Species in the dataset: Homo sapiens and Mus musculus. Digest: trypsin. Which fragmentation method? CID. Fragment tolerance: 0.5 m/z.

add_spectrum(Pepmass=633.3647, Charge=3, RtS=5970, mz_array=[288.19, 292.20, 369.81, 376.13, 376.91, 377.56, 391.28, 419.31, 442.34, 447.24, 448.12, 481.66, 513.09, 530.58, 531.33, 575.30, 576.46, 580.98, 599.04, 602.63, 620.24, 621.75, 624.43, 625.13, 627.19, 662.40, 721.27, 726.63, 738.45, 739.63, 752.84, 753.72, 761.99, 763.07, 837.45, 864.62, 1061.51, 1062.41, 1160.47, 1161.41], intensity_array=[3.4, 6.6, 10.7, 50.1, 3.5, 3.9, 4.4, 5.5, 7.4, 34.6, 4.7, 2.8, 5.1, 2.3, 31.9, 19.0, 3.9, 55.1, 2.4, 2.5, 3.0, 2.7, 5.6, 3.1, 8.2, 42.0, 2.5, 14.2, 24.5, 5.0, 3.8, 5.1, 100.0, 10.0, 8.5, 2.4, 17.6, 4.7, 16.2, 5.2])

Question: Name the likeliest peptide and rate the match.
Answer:
- [TMT6plex]-M[Oxidation]M[Oxidation]LTVRRMELK[TMT6plex] | 0.85

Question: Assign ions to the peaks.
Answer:
369.81  b4(2+)
376.13  y1
419.31  b5(2+)
531.33  y6(2+)
575.30  b7(2+)
580.98  y7(2+)
627.19  prec-H2O(3+)
738.45  b4
739.63  b4 13C
761.99  b10(2+)
837.45  b5
1061.51  y6
1062.41  y6 13C
1160.47  y7
1161.41  y7 13C

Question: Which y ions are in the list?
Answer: y1, y6 and y7.

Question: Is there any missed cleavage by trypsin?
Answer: The peptide has 2, after R6 and R7.

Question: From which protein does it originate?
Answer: Pyruvate dehydrogenase E1 component subunit alpha, testis-specific form, mitochondrial (PDHA2, P29803, Homo sapiens), residues 65 to 75.